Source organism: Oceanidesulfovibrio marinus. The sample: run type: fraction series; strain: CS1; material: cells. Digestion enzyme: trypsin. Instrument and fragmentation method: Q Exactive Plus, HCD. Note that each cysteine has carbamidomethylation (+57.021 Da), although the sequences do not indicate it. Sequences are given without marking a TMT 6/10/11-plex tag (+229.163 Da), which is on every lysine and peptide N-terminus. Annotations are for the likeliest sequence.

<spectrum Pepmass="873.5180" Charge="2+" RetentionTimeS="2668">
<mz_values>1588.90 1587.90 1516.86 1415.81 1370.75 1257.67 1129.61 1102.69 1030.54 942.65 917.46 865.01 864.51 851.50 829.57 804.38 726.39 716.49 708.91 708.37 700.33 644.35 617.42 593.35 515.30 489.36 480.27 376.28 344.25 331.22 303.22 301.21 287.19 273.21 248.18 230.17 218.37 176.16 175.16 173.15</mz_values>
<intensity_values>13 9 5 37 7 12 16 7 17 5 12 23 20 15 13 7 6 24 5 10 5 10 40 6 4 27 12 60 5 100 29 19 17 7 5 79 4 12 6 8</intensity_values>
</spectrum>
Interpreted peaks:
376.28  y1
489.36  y2
617.42  y3
716.49  y4
829.57  y5
942.65  y6
1102.69  y7
1415.81  y10
331.22  b1
515.30  b3
644.35  b4
804.38  b5
917.46  b6
1030.54  b7
1129.61  b8
1257.67  b9
1370.75  b10
303.22  a1
864.51  precursor-H2O^2
700.33  int. PSECLL
230.17  intact tag
865.01  precursor-H2O^2 isotope
Interpretation: TPSECLLVQIK
ID confidence: 0.99
Modifications: only the fixed ones
Formula: C72[13C]8H138N16[15N]2O22S
Calculated mass: 1745.0163 Da
Error: +3.0 ppm
Source protein: RNA polymerase factor sigma-54 (rpoN, A0A6P1ZBH7)
Residues: 191-201
Taxon: Oceanidesulfovibrio marinus
Observed mass: 1745.021 Da